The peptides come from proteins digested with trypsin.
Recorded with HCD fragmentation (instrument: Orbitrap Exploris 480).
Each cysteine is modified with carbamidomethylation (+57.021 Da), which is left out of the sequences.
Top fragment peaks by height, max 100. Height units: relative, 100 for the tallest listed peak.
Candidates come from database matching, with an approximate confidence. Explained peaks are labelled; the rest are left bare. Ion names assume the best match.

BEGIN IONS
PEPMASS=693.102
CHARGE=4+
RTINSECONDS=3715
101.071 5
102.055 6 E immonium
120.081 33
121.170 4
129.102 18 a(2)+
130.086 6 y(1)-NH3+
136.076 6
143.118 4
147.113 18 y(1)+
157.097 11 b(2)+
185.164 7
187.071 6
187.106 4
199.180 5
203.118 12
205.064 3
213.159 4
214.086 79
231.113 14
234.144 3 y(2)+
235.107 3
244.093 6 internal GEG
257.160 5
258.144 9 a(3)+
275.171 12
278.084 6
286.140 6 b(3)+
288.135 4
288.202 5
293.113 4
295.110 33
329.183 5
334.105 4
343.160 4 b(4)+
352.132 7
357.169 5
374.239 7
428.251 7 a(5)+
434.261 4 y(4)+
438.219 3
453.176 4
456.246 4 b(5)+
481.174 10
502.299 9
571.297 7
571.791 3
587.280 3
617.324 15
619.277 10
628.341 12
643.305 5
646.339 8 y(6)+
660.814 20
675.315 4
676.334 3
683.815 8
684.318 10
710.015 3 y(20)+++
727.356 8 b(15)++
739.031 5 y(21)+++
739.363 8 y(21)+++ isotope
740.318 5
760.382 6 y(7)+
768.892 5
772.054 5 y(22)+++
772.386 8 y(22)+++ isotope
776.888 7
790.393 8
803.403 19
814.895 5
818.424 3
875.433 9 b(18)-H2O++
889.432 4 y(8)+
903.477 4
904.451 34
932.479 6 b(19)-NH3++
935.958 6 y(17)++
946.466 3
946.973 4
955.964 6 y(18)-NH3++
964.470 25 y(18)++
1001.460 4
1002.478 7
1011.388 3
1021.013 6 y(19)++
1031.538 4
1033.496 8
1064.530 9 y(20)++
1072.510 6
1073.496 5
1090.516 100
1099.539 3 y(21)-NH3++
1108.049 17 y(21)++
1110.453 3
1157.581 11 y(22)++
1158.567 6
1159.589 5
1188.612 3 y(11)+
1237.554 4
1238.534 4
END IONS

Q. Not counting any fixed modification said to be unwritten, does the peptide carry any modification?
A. None.

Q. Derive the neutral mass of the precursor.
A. 2768.379 Da, i.e. (m/z − 1.00728) × 4.

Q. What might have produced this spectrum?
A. VGEGIVSSIGSSENHKSVLENPDSISK, secure
Likely also present: FM(+15.99)GETWDQVQK [z=2] - 275.17 y(2)+, 295.11 b(2)+, 352.13 b(3)+, 374.24 y(3)+, 481.17 b(4)+, 502.30 y(4)+, 617.32 y(5)+, 803.40 y(6)+, 904.45 y(7)+, 1011.39 b(8)+, 1033.50 y(8)+, 1090.52 y(9)+, 1110.45 b(9)+, 1237.55 y(10)+